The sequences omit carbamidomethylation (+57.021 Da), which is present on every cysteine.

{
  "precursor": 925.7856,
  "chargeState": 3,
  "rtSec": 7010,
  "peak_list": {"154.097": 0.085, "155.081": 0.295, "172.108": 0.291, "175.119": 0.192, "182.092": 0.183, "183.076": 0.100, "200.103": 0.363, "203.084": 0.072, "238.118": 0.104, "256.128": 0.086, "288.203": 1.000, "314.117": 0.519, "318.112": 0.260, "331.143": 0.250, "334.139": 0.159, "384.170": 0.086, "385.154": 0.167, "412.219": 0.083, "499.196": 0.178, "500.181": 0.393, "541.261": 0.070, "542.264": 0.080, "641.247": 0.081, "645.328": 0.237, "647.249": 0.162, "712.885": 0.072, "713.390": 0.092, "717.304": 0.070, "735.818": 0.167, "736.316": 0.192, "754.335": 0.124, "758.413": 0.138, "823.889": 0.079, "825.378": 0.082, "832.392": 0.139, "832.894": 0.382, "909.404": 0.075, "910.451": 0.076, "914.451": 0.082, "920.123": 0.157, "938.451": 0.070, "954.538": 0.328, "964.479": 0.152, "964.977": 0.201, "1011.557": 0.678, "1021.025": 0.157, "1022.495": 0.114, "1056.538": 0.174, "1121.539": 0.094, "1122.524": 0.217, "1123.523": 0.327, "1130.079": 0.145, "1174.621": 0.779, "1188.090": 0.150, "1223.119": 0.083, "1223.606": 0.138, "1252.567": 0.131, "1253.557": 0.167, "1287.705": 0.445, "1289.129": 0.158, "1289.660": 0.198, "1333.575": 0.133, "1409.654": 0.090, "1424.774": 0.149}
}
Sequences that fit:
* QAMADFALTEDSAHLYGPVLGNADLR	almost certain, 99%
PTMs: none
Molecular formula: C121H187N33O40S
Monoisotopic mass: 2774.3334 Da
Backbone bonds with an ion: 15 of 25
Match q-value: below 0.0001
Protein: aspartate transaminase (SPO2144, Q5LRI4)
Residues: 50-75
Protein's organism: Ruegeria pomeroyi
Precursor neutral mass: 2774.335 Da
Residues whose order the peaks leave open: Q1-A2, A4-D5, T9-A13, P18-V19, G21-D24
Annotation:
* 288.203 = y2
* 1174.621 = y11
* 1011.557 = y10
* 314.117 = b3-NH3
* 1287.705 = y12
* 500.181 = b5-NH3
* 200.103 = b2
* 954.538 = y9
* 155.081 = internal-GP
* 172.108 = a2
* 318.112 = internal-MAD
* 331.143 = b3
* 645.328 = y6
* 964.977 = y18^2+ isotope
* 175.119 = y1
* 736.316 = b14-NH3^2+
* 182.092 = b2-H2O
* 499.196 = b5-H2O
* 1056.538 = y20^2+
* 385.154 = b4-NH3
* 735.818 = b14-H2O^2+
* 647.249 = b6-NH3
* 334.139 = internal-ADF
* 1021.025 = y19^2+
* 964.479 = y18^2+
* 1424.774 = y13
* 1130.079 = y21^2+
* 758.413 = y7
* 1333.575 = b13-H2O
* 183.076 = b2-NH3
* 713.390 = y13^2+ isotope
* 384.170 = b4-H2O
* 203.084 = internal-AM
* 712.885 = y13^2+
* 717.304 = b7-H2O

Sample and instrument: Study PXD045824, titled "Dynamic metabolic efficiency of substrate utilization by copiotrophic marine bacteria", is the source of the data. The study's record names Alteromonas macleodii and Ruegeria pomeroyi DSS-3. Recorded for this sample: strain: DSS-3; material: cells; medium: acetate. Peptides were produced with trypsin as the protease. The spectra were recorded on Orbitrap Fusion.